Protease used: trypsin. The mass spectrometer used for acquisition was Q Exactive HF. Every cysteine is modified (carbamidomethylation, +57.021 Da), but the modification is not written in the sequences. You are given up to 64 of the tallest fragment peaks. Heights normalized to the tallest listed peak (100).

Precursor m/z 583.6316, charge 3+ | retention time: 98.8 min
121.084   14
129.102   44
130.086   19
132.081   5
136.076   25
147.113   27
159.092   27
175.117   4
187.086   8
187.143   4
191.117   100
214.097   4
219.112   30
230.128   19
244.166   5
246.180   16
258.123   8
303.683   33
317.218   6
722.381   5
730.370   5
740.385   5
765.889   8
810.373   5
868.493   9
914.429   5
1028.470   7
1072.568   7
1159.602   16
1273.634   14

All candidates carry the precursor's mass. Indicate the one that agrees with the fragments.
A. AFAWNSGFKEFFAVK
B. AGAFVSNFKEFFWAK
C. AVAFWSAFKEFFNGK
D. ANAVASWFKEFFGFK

Result: A, AFAWNSGFKEFFAVK.

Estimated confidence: confident
Peak labels: {"129.10": "y1-H2O", "130.09": "y1-NH3", "147.11": "y1", "159.09": "immonium W", "191.12": "a2", "219.11": "b2", "230.13": "internal-AW-CO", "246.18": "y2", "258.12": "internal-AW", "317.22": "y3", "722.38": "y6-H2O", "730.37": "y12++", "740.39": "y6", "765.89": "y13++", "868.49": "y7", "1072.57": "y9", "1159.60": "y10", "1273.63": "y11"}